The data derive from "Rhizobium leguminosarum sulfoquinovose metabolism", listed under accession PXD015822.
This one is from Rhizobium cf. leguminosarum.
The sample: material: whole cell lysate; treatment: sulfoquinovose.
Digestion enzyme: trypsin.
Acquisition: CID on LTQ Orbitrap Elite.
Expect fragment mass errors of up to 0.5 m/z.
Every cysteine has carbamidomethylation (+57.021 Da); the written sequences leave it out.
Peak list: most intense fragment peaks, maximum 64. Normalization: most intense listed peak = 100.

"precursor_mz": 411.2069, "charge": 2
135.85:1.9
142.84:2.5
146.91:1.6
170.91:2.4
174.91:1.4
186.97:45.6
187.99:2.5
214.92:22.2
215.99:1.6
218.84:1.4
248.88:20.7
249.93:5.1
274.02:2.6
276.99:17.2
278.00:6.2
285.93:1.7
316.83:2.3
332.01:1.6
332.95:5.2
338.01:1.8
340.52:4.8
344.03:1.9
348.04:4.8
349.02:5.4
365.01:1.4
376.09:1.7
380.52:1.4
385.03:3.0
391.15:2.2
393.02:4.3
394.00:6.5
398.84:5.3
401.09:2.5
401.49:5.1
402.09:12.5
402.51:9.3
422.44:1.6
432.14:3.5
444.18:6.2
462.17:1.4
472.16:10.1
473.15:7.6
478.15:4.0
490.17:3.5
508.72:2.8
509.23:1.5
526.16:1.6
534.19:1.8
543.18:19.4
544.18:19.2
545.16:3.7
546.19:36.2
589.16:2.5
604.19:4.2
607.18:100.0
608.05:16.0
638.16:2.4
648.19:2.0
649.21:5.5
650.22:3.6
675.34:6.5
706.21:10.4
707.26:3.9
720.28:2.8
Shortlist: {"TLEEAMK": "99%"}
Modifications: none
Explained intensity: 43%
Neutral mass: 820.399 Da
Residues the ladder does not order: A5-M6
Peak identities:
mz,ion
186.97,a2
214.92,b2
349.02,y3
402.09,p-18^2+
478.15,y4
589.16,y5-18
607.18,y5
608.05,y5 M+1
675.34,b6
720.28,y6